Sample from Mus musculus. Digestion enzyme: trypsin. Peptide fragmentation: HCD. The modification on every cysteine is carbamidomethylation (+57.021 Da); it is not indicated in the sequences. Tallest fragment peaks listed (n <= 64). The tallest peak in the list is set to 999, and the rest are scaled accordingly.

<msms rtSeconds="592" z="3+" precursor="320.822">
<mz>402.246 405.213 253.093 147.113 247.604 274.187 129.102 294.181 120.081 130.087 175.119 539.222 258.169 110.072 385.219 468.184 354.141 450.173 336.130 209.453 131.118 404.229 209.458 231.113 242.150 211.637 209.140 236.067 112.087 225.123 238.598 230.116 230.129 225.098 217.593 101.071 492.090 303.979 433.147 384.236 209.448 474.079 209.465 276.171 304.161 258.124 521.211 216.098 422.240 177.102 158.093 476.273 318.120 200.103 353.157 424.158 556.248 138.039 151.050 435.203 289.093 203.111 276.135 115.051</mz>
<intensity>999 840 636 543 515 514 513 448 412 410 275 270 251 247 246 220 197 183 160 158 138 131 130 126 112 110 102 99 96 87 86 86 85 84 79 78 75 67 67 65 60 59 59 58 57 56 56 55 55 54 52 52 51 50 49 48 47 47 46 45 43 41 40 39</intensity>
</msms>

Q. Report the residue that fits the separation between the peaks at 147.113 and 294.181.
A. Observed difference: 147.068. Matching residue: phenylalanine (F). Residue mass: 147.068.

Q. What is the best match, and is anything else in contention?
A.
1. DHTNAQFK - almost certain, 99%

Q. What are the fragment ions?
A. y1 (147.113) | y2 (294.181) | y3 (422.240) | y5 2+ (304.161) | b2 (253.093) | b3 (354.141) | b4 (468.184) | b5 (539.222) | y1-H2O (129.102) | y1-NH3 (130.087) | y2-H2O (276.171) | y3-H2O (404.229) | y3-NH3 (405.213) | y3-NH3 2+ (203.111) | b3-H2O (336.130) | b4-H2O (450.173) | b5-H2O (521.211) | a2 (225.098) | internal-AQ (200.103) | internal-TN (216.098) | internal-QF (276.135) | internal-HTN (353.157) | imm. Q (101.071) | imm. H (110.072) | imm. F (120.081)

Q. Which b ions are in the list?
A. b2, b3, b4 and b5.

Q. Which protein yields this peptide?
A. NADH dehydrogenase [ubiquinone] iron-sulfur protein 3, mitochondrial (Ndufs3, Q9DCT2), residues 101 to 108.

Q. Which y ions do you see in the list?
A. y1, y2, y3 and y5.

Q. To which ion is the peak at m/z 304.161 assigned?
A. The ion at m/z 304.161 is y5 2+, corresponding to the last 5 residues (NAQFK), charge 2+.